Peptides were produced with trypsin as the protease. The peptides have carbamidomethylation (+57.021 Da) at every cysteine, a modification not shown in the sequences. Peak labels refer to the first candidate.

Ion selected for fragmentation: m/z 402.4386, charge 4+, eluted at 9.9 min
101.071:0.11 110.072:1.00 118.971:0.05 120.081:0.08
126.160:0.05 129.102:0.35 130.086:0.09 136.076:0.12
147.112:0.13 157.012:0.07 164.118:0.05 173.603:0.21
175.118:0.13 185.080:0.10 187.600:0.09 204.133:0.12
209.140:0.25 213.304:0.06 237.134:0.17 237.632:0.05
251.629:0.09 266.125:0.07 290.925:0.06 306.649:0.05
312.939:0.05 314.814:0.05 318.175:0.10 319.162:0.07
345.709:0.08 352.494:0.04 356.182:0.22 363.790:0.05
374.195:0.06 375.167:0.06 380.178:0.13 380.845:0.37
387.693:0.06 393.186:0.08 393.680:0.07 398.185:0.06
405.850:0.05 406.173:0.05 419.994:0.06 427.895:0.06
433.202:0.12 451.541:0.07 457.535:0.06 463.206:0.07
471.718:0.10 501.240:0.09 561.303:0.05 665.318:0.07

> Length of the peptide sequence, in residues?
It contains 13 residues.

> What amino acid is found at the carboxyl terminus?
Lysine (K).

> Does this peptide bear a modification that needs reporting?
Negative.

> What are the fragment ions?
147.11 = y1 +K, 204.13 = y2 +G, 318.18 = y3 +N, 433.20 = y4 +D, 561.30 = y5 +K, 471.72 = y8++ +HED, 314.81 = y8+++, 457.54 = y11+++ +HQY, 237.13 = b2 +HV, 374.20 = b3 +H, 187.60 = b3++, 251.63 = b4++ +Q, 665.32 = b5 +Y, 129.10 = y1-H2O, 130.09 = y1-NH3, 463.21 = y8-NH3++, 356.18 = b3-H2O, 209.14 = a2, 398.19 = precursor-NH3++++, 266.13 = internal-HQ, 101.07 = imm. Q, 110.07 = imm. H, 136.08 = imm. Y

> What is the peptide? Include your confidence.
{"HVHQYHEDKDNGK": "99%"}